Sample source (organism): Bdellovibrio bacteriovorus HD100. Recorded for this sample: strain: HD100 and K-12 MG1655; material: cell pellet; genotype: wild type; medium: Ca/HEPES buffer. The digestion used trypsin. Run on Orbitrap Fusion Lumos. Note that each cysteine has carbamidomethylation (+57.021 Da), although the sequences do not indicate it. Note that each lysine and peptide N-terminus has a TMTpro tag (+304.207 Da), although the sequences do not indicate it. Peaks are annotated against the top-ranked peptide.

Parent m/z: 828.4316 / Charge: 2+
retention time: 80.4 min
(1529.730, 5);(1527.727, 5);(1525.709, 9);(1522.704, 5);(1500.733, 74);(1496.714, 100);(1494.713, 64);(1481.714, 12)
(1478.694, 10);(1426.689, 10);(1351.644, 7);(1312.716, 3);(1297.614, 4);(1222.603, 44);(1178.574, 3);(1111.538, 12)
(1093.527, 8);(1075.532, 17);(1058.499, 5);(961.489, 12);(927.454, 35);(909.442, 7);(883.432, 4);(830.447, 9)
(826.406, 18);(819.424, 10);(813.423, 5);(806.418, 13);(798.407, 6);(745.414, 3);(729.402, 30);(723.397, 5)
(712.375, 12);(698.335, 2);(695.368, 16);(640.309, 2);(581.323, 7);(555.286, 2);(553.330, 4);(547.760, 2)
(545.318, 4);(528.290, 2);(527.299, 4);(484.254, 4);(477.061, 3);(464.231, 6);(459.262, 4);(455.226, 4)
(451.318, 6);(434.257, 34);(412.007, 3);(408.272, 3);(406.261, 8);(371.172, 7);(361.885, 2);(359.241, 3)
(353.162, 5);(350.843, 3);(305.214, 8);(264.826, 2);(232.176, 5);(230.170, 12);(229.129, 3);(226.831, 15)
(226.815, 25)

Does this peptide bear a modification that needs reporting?
No, there is none to report.

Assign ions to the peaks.
mz,ion
359.241,y3
545.318,y4
729.402,y6
830.447,y7
961.489,y8
1075.532,y9
1222.603,y10
434.257,b1
581.323,b2
695.368,b3
826.406,b4
927.454,b5
1111.538,b7
1297.614,b8
229.129,y2-NH3
528.290,y4-NH3
712.375,y6-NH3
813.423,y7-NH3
1058.499,y9-NH3
909.442,b5-H2O
1093.527,b7-H2O
406.261,a1
553.330,a2
798.407,a4
819.424,prec-H2O^2+
353.162,PSW-H2O internal
371.172,PSW internal
484.254,PSWL internal
305.214,tag ion

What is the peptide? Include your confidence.
EFNMTPSWLAR (0.99)

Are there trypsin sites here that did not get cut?
Count: 0.

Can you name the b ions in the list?
b1, b2, b3, b4, b5, b7 and b8.

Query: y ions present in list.
y3, y4, y6, y7, y8, y9 and y10.